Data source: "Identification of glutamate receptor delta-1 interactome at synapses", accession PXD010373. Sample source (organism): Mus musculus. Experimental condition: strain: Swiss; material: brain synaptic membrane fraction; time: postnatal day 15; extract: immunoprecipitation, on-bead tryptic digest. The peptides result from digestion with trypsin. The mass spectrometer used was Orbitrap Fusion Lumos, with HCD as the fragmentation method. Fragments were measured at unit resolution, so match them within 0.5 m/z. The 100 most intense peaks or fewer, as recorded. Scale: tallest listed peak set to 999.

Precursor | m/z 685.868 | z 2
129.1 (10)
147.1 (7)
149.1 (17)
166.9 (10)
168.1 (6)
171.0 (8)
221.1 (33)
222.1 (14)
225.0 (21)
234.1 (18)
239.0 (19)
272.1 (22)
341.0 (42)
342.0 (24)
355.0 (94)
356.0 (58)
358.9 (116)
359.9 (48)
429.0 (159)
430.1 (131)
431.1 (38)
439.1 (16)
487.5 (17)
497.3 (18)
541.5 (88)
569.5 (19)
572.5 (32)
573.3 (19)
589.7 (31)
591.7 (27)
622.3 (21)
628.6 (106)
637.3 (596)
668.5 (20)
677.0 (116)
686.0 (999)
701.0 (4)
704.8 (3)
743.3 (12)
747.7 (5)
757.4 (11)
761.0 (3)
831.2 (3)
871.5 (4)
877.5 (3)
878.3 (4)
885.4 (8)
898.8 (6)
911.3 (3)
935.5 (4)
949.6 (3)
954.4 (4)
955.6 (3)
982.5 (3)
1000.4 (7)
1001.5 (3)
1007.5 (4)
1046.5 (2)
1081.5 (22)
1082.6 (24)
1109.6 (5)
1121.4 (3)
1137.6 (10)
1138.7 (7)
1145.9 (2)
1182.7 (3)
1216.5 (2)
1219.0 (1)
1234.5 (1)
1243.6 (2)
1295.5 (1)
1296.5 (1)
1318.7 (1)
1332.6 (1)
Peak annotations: y2 = 234.1, b3-H2O = 272.1, y9^2 = 541.5, b10^2 = 569.5, y10^2 = 591.7, y5 = 628.6, precursor-H2O^2 = 677.0, b7 = 743.3, y9 = 1081.5
Sequence: STTPVKEKEHSK (0.99)
Molecular formula: C58H99N17O21
Calculated mass: 1369.7201 Da
Intensity explained: 13%
Backbone bonds with an ion: 4 of 11
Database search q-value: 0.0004
Species: Mus musculus